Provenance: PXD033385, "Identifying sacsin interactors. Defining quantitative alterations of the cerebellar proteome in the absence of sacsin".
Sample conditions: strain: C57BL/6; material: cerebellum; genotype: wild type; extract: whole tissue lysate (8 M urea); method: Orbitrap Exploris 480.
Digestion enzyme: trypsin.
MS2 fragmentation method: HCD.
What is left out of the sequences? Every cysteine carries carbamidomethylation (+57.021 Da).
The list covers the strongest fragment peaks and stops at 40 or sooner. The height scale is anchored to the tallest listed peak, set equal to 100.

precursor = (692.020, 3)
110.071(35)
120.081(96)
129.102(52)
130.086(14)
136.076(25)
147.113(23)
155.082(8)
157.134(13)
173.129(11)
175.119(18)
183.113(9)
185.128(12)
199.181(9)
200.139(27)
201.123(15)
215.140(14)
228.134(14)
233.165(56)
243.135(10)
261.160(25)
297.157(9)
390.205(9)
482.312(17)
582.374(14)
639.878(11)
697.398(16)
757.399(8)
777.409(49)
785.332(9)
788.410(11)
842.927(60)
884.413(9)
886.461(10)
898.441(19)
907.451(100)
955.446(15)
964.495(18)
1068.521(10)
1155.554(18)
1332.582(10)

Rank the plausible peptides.
FLEMCDDLLARVEPPLR
Certainty: 0.99

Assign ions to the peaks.
120.081 imm(F); 157.134 internal LA-CO; 175.119 y1; 185.128 internal LA; 215.140 internal LE-CO; 233.165 a2; 243.135 internal LE; 261.160 b2; 390.205 b3; 482.312 y4; 582.374 y10^2; 639.878 y11^2; 697.398 y12^2; 777.409 y13^2; 842.927 y14^2; 898.441 y15-H2O^2; 907.451 y15^2

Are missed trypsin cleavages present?
1 missed: after R11.